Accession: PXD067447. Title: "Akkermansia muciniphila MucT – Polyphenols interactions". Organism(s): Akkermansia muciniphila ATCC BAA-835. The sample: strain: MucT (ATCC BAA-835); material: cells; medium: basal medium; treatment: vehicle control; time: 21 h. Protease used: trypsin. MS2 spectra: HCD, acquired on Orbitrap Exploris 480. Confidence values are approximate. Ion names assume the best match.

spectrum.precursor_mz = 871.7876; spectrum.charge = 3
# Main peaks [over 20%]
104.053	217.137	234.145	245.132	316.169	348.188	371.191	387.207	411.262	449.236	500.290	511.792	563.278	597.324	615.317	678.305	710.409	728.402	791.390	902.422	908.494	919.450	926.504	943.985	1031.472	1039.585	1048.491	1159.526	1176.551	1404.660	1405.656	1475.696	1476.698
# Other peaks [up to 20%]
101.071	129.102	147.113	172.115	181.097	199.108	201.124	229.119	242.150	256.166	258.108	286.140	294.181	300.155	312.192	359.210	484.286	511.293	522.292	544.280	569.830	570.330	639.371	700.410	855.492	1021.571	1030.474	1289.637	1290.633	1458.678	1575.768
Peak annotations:
101.071  imm. Q
104.053  imm. M
129.102  y1-H2O
147.113  y1
181.097  PT-H2O internal
199.108  PT internal
201.124  ID-CO internal
217.137  a2
229.119  ID internal
234.145  y2
242.150  LQ internal
245.132  b2
256.166  LAA internal
258.108  QE internal
286.140  VAD internal
294.181  LPT-H2O internal
300.155  AID internal
312.192  LPT internal
316.169  b3
348.188  y3
359.210  a4
371.191  LQE internal
387.207  b4
411.262  PTLV internal
449.236  y4
500.290  b5
563.278  y5
597.324  PTLVAD internal
615.317  b6
678.305  y6
700.410  a7
728.402  b7
791.390  y7
902.422  y8-NH3
908.494  b9-H2O
919.450  y8
926.504  b9
1021.571  b10-H2O
1030.474  y9-H2O
1031.472  y9-NH3
1039.585  b10
1048.491  y9
1159.526  y10-NH3
1176.551  y10
1289.637  y11
1290.633  y11 iso1
1404.660  y12
1405.656  y12 iso1
1458.678  y13-NH3
1475.696  y13
1476.698  y13 iso1
Best hit: MLAAIDLPTLVADLQEQLDNTNSK
Estimated confidence: 99%
Could also be: nothing close
Modifications: none | Monoisotopic mass: 2612.3367 Da | Protein's organism: Akkermansia muciniphila | Observed mass: 2612.341 Da